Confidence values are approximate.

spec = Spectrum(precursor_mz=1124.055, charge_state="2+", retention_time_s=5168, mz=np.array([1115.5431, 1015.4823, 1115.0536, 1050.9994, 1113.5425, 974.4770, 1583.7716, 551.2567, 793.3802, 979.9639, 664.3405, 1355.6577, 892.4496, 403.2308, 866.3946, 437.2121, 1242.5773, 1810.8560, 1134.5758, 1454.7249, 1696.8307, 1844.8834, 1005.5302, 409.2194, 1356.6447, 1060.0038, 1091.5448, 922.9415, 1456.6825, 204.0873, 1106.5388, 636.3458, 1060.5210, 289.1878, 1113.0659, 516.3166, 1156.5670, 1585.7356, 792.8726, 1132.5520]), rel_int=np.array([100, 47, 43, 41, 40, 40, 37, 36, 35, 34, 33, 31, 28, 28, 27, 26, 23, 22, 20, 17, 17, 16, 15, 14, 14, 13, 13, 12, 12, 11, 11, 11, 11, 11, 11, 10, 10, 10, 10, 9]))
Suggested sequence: LGEHNIEVLEGNEQFINAAK with a sodium ion in place of a proton (+21.982 Da); the site is not settled
Match probability: 0.90
Alternative assignments: n/a
Neutral mass: 2246.095 Da
Identified fragments: y3 at 289.1878; y4 at 403.2308; y5 at 516.3166; y10 at 1113.5425; y11 at 1242.5773; y12 at 1355.6577; y13 at 1454.7249; y14 at 1583.7716; y15 at 1696.8307; y17 2+ at 974.4770; b4 at 437.2121; b5 at 551.2567; b6 at 664.3405; b7 at 793.3802; b8 at 892.4496; b9 at 1005.5302; b10 at 1134.5758; b13 at 1456.6825; b14 2+ at 792.8726; b15 2+ at 866.3946; b16 at 1844.8834; b16 2+ at 922.9415; b17 2+ at 979.9639; b18 2+ at 1015.4823; b19 2+ at 1050.9994; a4 at 409.2194; a6 at 636.3458; precursor-H2O 2+ at 1115.0536; precursor-NH3 2+ at 1115.5431

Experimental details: Cleavage enzyme: trypsin.